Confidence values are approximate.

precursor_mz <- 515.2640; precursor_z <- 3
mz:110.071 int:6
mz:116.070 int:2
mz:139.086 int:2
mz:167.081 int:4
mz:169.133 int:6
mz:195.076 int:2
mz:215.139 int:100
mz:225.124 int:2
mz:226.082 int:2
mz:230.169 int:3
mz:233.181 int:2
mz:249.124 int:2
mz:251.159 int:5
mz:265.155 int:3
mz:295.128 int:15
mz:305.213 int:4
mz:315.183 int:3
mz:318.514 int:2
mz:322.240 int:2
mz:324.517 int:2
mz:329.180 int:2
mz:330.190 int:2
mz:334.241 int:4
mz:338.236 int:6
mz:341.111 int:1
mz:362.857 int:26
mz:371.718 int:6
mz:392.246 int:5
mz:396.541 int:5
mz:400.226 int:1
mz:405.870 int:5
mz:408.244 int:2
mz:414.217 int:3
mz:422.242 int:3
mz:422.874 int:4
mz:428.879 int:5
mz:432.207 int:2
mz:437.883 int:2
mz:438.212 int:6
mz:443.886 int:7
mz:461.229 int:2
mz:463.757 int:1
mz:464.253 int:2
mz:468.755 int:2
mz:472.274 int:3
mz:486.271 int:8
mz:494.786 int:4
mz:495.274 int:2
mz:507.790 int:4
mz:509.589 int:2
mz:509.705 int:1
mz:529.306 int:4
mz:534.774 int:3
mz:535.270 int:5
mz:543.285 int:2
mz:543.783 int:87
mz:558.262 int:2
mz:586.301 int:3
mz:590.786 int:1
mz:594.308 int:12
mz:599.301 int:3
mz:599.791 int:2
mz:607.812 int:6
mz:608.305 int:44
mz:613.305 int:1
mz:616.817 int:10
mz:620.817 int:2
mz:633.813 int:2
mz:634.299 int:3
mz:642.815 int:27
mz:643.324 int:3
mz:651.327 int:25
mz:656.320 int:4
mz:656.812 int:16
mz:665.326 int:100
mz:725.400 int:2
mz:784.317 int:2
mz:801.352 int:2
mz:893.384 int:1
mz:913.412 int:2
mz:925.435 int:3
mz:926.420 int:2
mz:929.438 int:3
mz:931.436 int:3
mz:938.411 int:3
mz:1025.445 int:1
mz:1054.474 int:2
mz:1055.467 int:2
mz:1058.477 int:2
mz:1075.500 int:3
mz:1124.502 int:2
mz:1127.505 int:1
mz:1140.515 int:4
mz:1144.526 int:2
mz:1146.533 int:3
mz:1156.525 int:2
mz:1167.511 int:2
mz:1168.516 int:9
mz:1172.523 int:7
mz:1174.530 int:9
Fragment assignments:
215.14 y2 +PV
329.18 y3 +N
392.25 b1 +(+304.21)-S
529.31 b2 +H
265.16 b2^2
371.72 b4^2 +GR
422.24 b5^2 +T
486.27 b6^2 +Q
543.78 b7^2 +D
608.31 b8^2 +E
665.33 b9^2 +N
725.40 b4-NH3
534.77 b7-H2O^2
535.27 b7-NH3^2
599.30 b8-H2O^2
599.79 b8-NH3^2
656.32 b9-H2O^2
656.81 b9-NH3^2
509.59 prec-NH3^3
110.07 immonium H
305.21 cleaved tag
Putative peptide: (+304.21)-SHGRTQDENPV, probability 99%
Modified residues: a TMTpro tag on the N-terminus; Elemental formula: C57[13C]7H103N19[15N]2O23; Calculated monoisotopic mass: 1542.7711 Da; Share of listed intensity explained: 56%; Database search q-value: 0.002; Source protein: Myelin basic protein (MBP, P02686); Protein positions: 210-220; Precursor neutral mass: 1542.770 Da

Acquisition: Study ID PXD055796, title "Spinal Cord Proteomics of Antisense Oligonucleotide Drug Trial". Sample organism: Homo sapiens. The sample: run type: fraction series; material: spinal cord tissue; extract: high-pH reversed-phase peptide fraction; fraction: 28. The proteins underwent trypsin digestion. Instrument = Orbitrap Astral; fragmentation = HCD.